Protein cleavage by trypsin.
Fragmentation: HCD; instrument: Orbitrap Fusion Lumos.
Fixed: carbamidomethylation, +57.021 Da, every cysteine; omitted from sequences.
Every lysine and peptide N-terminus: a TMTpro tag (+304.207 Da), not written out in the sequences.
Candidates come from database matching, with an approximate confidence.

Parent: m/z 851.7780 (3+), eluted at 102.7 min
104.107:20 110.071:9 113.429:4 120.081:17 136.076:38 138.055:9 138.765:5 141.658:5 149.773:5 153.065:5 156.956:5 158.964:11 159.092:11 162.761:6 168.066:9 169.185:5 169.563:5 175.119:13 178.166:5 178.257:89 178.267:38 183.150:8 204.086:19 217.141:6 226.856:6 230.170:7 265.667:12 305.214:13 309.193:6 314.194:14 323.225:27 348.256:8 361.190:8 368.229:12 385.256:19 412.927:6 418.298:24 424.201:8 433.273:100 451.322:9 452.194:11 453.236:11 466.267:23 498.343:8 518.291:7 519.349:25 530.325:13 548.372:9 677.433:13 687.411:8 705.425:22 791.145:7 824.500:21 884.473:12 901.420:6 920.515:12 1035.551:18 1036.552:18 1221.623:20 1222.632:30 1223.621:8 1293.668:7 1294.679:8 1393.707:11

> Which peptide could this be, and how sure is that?
QPPPCYLTAWDSSTFLPLR
Certainty: 99%
Alternatives: none

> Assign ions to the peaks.
175.119 y1
385.256 y3
498.343 y4
920.515 y8
1035.551 y9
1221.623 y10
1393.707 y12
433.273 b1
530.325 b2
884.473 b5
368.229 y3-NH3
452.194 int(PPPC)
120.081 F immonium
136.076 Y immonium
159.092 W immonium
305.214 intact tag
1036.552 y9 13C